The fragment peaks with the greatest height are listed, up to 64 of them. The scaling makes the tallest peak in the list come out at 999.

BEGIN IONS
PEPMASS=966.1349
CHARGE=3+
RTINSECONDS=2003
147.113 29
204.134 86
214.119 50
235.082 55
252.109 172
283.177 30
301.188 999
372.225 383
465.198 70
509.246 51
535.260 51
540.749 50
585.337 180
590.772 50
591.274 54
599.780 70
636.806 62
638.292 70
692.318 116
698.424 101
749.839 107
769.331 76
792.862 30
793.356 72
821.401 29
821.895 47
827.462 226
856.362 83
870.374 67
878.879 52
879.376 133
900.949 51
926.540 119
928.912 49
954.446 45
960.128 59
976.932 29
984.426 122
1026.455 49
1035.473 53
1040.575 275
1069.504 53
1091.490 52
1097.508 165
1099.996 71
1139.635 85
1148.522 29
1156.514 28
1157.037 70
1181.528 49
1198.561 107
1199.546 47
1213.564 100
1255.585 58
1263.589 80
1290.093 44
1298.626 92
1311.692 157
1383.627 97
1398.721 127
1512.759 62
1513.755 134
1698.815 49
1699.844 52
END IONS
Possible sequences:
  NHKEEMSQLTGQN[+0.9840]SGDVNVEINVAPGK | confident, 99%
Mods: deamidation on N13
Precursor error: +5.5 ppm
Protein match: Keratin, type I cytoskeletal 9 (KRT9, P35527)
Protein positions: 291-317
Measured neutral mass: 2895.383 Da
Order taken from the database: N1-H2, K3-E4, G15-D16
Fragment annotation:
147.113: y1
204.134: y2
214.119: VN internal
235.082: b2-NH3
252.109: b2
283.177: y3-H2O
301.188: y3
372.225: y4
509.246: b4
540.749: b9-NH3^2
585.337: y6
590.772: b10-H2O^2
591.274: b10-NH3^2
599.780: b10^2
638.292: b5
692.318: b12^2
698.424: y7
749.839: b13^2
769.331: b6
793.356: b14^2
821.401: y16^2
821.895: y16^2 iso1
827.462: y8
856.362: b7
870.374: b16-H2O^2
879.376: b16^2
926.540: y9
928.912: b17^2
960.128: precursor-H2O^3
976.932: b18-H2O^2
984.426: b8
1026.455: b19-H2O^2
1035.473: b19^2
1040.575: y10
1091.490: b20-NH3^2
1097.508: b9
1099.996: b20^2
1139.635: y11
1156.514: b21^2
1181.528: b10-NH3
1198.561: b10
1213.564: b22^2
1255.585: b11
1290.093: b24-NH3^2
1298.626: b24^2
1311.692: y13
1383.627: b12
1398.721: y14
1513.755: y15
1698.815: y17

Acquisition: The sample originates from Homo sapiens. The sample was digested using trypsin. Precursors were fragmented using HCD.